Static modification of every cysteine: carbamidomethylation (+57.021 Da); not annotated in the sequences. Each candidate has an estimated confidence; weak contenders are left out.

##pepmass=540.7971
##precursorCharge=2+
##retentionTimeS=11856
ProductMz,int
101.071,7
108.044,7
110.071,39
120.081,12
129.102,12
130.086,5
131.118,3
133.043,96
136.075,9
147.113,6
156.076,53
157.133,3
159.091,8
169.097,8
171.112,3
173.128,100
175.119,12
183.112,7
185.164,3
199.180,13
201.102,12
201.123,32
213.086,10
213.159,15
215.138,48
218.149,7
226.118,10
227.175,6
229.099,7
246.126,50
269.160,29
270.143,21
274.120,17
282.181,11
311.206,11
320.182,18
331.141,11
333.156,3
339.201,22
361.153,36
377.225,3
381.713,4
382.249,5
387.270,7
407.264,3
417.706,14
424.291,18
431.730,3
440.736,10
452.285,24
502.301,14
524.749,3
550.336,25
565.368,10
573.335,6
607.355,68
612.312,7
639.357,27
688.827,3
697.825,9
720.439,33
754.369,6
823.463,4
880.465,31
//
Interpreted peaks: 156.076 is y1, 269.160 is y2, 550.336 is y5, 607.355 is y6, 720.439 is y7, 880.465 is y8, 440.736 is y8²⁺, 201.123 is b2, 361.153 is b3, 183.112 is b2-H2O, 173.128 is a2, 333.156 is a3, 169.097 is internal PA, 171.112 is internal LG, 199.180 is internal LI-CO, 226.118 is internal GPA, 227.175 is internal LI, 246.126 is internal LC-CO, 274.120 is internal LC, 282.181 is internal PAL, 331.141 is internal CLG, 339.201 is internal LGPA, 110.071 is imm(H), 133.043 is imm(C(cam))
Proposed sequence: SLCLGPALIH
Chance of being right: 99%
Mods: only the fixed ones
Formula: C48H81N13O13S
Precursor mass error: -0.1 ppm
Share of listed intensity explained: 64%
Backbone bonds with an ion: 6 of 9
Source protein: Succinate dehydrogenase cytochrome b560 subunit, mitochondrial (SDHC, Q99643)
Organism: Homo sapiens

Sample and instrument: Material from Homo sapiens was analysed. Recorded for this sample: fraction: 02. Fragmentation | HCD.